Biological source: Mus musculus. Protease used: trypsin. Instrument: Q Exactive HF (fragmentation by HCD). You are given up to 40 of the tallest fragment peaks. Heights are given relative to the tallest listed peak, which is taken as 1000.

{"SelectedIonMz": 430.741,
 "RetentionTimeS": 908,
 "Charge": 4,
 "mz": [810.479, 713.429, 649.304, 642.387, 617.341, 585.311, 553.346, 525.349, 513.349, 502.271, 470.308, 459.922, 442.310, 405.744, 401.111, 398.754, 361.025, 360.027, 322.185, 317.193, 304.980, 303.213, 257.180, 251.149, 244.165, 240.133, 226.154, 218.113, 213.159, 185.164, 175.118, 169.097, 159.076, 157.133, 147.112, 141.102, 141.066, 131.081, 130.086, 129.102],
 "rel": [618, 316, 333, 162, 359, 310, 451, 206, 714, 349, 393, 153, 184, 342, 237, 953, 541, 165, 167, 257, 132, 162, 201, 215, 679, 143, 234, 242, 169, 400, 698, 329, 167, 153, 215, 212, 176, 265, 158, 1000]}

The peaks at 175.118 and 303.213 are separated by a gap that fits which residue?
The gap amounts to 128.095; the matching residue is lysine (K) at residue mass 128.095.

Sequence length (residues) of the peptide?
16 residues.

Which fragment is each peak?
- y1 +R, 175.118
- y2 +K, 303.213
- y4 +PI, 513.349
- y4 2+, 257.180
- y5 +E, 642.387
- y6 +A, 713.429
- y7 +P, 810.479
- y7 2+, 405.744
- y12 3+, 459.922
- b2 +GT, 159.076
- b2-H2O, 141.066
- a2, 131.081
- int(ALH), 322.185

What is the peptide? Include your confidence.
GTALHSSQKPAEPIKR (99%)

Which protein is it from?
Serine/threonine-protein kinase 25 (Stk25, Q9Z2W1), residues 336 to 351.

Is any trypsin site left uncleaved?
1 left uncut: after K15.